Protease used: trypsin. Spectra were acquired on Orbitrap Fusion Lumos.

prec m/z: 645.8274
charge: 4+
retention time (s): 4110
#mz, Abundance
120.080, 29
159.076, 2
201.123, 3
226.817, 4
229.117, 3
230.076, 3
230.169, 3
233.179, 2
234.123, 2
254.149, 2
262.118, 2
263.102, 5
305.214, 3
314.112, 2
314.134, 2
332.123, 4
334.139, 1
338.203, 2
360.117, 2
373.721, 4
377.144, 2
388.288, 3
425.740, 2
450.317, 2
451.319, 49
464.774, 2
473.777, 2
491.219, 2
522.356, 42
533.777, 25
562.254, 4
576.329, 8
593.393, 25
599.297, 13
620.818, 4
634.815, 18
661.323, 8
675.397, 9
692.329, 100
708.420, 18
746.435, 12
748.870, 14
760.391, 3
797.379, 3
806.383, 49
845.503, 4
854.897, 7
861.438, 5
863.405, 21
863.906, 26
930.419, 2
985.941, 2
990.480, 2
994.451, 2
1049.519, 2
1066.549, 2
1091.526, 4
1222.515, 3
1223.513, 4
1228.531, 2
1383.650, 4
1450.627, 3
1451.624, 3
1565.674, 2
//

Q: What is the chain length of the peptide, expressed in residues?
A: 17 residues.

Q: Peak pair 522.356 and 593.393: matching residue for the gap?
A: The separation is 71.037, consistent with alanine (A) at residue mass 71.037.

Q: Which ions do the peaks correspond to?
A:
451.32  y1
522.36  y2
593.39  y3
708.42  y4
425.74  b4^2
1066.55  b6
533.78  b6^2
599.30  b7^2
634.82  b8^2
1383.65  b9
692.33  b9^2
748.87  b10^2
806.38  b11^2
863.41  b12^2
994.45  b14^2
1049.52  b6-NH3
797.38  b11-H2O^2
854.90  b12-NH3^2
985.94  b14-NH3^2
201.12  internal-DL-CO
229.12  internal-DL
230.08  internal-DN
234.12  internal-NF-CO
262.12  internal-NF
263.10  internal-FD
334.14  internal-FDA
377.14  internal-DNF
120.08  imm(F)
305.21  intact tag
863.91  b12^2+i

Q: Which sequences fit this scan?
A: (+304.21)-YRPETDMADLDNFDAAK(+304.21)
Reliability: 99%

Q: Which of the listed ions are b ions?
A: b4, b6, b7, b8, b9, b10, b11, b12 and b14.

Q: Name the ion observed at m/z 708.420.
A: It is y4 at m/z 708.420: the last 4 residues (DAAK), charge 1+.

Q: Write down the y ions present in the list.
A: y1, y2, y3 and y4.

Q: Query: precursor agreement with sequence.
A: Against the calculated m/z of 645.8279, the error is -0.7 ppm.